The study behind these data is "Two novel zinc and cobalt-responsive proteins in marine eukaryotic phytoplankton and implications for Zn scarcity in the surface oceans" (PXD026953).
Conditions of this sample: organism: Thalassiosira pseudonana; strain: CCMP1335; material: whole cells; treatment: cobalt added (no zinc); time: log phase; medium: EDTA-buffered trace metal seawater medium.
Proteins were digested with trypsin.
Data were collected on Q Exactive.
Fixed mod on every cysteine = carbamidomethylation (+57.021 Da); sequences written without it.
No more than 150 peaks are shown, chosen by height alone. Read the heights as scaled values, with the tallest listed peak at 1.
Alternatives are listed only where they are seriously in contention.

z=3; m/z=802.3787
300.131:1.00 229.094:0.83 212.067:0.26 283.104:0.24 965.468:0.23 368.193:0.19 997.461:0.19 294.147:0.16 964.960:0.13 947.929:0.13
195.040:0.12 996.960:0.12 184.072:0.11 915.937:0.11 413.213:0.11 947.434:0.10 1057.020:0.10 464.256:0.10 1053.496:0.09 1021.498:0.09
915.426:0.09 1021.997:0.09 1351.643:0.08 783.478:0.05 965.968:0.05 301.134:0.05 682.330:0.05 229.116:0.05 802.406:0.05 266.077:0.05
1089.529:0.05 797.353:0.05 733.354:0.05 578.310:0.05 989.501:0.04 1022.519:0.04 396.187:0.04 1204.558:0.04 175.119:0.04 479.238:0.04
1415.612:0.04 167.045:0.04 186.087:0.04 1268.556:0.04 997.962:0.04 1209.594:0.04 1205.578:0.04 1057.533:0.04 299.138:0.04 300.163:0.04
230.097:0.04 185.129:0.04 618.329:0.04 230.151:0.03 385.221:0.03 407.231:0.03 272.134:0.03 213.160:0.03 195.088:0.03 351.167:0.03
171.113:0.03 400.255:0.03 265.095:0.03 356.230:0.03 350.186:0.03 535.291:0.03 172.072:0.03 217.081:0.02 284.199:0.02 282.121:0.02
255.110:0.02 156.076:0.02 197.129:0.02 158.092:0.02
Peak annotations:
* 294.147 = y2+ +M[Oxidation]K
* 407.231 = y3+ +L
* 464.256 = y4+ +G
* 535.291 = y5+ +A
* 682.330 = y6+ +M[Oxidation]
* 797.353 = y7+ +D
* 1268.556 = y11+
* 1415.612 = y12+ +F
* 947.434 = y17++
* 996.960 = y18++ +V
* 1053.496 = y19++ +I
* 229.094 = b2+ +NN
* 300.131 = b3+ +A
* 413.213 = b4+ +I
* 230.151 = y2-CH4SO+
* 400.255 = y4-CH4SO+
* 618.329 = y6-CH4SO+
* 733.354 = y7-CH4SO+
* 1089.529 = y10-CH4SO+
* 1204.558 = y11-CH4SO+
* 915.426 = y17-CH4SO++
* 964.960 = y18-CH4SO++
* 1021.498 = y19-CH4SO++
* 212.067 = b2-NH3+
* 282.121 = b3-H2O+
* 283.104 = b3-NH3+
* 396.187 = b4-NH3+
* 272.134 = a3+
* 385.221 = a4+
* 158.092 = int(NA-CO)
* 171.113 = int(IG)
* 172.072 = int(GN)
* 185.129 = int(AI)
* 186.087 = int(NA)
* 195.088 = int(GH)
* 213.160 = int(IV)
* 229.116 = int(ID)
* 284.199 = int(AIV)
* 230.097 = b2+ iso1
* 301.134 = b3+ iso1
* 947.929 = y17++ iso1
* 965.468 = y18-CH4SO++ iso1
* 965.968 = y18-CH4SO++ iso2
* 997.461 = y18++ iso1
* 997.962 = y18++ iso2
* 1021.997 = y19-CH4SO++ iso1
First choice: NNAIVGNIGHFDNEIDM[Oxidation]AGLM[Oxidation]K (secure)
Mods: oxidation on M17 and oxidation on M21; Molecular formula: C101H161N29O35S2; Calculated monoisotopic mass: 2404.1151 Da; Precursor mass error: -0.4 ppm; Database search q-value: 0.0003; Source protein: Adenosylhomocysteinase (AHC3, B8C553)